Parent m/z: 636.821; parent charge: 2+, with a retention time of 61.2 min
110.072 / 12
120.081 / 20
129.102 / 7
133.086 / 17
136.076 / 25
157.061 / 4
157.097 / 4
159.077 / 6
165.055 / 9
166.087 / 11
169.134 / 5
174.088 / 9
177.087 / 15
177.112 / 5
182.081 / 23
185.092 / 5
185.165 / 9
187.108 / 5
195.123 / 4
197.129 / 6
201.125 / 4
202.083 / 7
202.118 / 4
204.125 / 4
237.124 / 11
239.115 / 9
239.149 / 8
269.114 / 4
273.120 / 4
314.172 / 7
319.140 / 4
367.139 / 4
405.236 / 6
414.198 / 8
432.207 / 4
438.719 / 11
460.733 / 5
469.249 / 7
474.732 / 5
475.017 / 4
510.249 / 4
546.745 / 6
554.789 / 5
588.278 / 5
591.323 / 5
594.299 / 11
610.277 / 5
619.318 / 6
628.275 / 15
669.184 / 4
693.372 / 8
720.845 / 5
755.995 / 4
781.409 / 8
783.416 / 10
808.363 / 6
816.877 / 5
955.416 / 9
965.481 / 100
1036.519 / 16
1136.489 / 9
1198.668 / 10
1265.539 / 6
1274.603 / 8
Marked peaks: 166.087 [y1 +F], 237.124 [y2 +A], 239.115 [b2 +TH], 594.299 [b5 +QNI], 693.372 [b6 +V], 965.481 [b9 +SNA], 1036.519 [b10 +A], 438.719 [b8-H2O^2], 474.732 [b9-NH3^2], 510.249 [b10-NH3^2], 273.120 [SNA internal], 110.072 [imm(H)], 120.081 [imm(F)]
Interpretation: THQNIVSNAAAF
ID confidence: confident, 99%
Modified residues: none; Elemental formula: C55H85N17O18; Calculated mass: 1271.6258 Da; Share of listed intensity explained: 37%; Source protein: Long-chain-fatty-acid--CoA ligase 5 (ACSL5, Q9ULC5); Location: 274-285; Order taken from the database: T1-H2, Q3-I5, S7-A9

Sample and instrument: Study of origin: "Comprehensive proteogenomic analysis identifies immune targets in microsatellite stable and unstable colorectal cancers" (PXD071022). The sample was sourced from Homo sapiens. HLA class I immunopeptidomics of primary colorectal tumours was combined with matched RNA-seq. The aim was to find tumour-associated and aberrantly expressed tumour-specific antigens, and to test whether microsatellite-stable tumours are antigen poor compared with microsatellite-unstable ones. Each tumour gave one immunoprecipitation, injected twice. Conditions of this sample: material: primary tumor tissue (colon); clinical group: colorectal adenocarcinoma; extract: HLA class I peptides (W6/32 immunoprecipitation). Protease treatment was omitted before the peptides were measured. Acquisition was done on Orbitrap Ascend.